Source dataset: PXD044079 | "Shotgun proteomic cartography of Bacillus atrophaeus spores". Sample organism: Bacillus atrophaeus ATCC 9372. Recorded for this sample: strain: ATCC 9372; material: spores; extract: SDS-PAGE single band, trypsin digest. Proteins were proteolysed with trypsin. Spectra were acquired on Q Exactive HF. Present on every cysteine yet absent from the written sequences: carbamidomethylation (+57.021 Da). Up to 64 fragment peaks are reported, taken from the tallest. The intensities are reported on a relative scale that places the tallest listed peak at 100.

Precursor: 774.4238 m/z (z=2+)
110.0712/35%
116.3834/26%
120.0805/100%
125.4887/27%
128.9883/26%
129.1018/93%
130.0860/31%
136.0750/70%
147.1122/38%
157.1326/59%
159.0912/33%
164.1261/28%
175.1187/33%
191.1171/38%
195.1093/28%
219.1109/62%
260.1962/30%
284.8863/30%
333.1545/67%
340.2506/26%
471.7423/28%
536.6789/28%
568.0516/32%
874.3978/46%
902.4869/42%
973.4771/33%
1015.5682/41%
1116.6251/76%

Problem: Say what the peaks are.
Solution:
120.0805  immonium F
129.1018  y1-H2O
130.0860  y1-NH3
147.1122  y1
191.1171  a2
219.1109  b2
260.1962  y2
333.1545  b3
902.4869  y8
1015.5682  y9
1116.6251  y10

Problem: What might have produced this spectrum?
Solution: AFNVTLENNTALLK
Conf.: high, 99%

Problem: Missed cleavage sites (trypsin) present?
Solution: Missed sites: 0.

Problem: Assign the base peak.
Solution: For m/z 120.0805, the assignment is immonium F: the immonium ion of phenylalanine.

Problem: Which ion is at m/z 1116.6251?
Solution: The identity of the m/z 1116.6251 peak is y10: the last 10 residues (TLENNTALLK), charge 1+.

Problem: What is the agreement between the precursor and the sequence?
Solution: By calculation the m/z is 774.4250, which means an error of -1.6 ppm.